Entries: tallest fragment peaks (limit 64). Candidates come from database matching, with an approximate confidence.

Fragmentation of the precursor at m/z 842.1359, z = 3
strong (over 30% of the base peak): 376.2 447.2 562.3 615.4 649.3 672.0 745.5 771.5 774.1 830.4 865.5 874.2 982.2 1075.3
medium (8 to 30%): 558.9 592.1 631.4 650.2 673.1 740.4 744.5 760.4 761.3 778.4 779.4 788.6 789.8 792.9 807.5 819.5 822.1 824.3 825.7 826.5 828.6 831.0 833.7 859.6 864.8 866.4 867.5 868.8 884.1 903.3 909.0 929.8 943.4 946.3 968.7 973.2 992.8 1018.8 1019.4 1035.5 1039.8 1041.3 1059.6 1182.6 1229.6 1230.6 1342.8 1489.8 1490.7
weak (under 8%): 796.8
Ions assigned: {"774.1": "b13++", "1075.3": "b19++", "830.4": "b14++", "982.2": "b17++", "672.0": "b11++", "615.4": "b10++", "745.5": "b12++", "376.2": "y1+", "874.2": "b15++", "562.3": "y3+", "649.3": "y4+", "865.5": "y6+", "447.2": "y2+", "778.4": "y5+", "1039.8": "b18++", "1059.6": "b8+", "1035.5": "y8+", "1342.8": "b11+", "1229.6": "b10+", "631.4": "y4-H2O+", "1489.8": "b12+", "1230.6": "b10+ 13C", "650.2": "y4+ 13C", "760.4": "y5-H2O+", "866.4": "y6+ 13C", "1490.7": "b12+ 13C", "1182.6": "y9+", "779.4": "y5+ 13C", "973.2": "b17-H2O++"}
Call: [+229.1629]-GPYDVANLGLLFGLSESDAK[+229.1629] (99%)
Calculated mass: 2523.3626 Da; Mass error: +9.2 ppm; Share of listed intensity explained: 69%; Cleavages seen: 11 of 19; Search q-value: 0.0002; From protein: Ribonuclease P protein subunit p30 (RPP30, P78346); Residues: 199-218; Species: Homo sapiens; Measured neutral mass: 2523.386 Da

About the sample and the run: The biological material was derived from Homo sapiens. Proteolysis: trypsin. Fragmentation by CID; spectra measured on Orbitrap Fusion Lumos. Expect fragment mass errors of up to 0.5 m/z.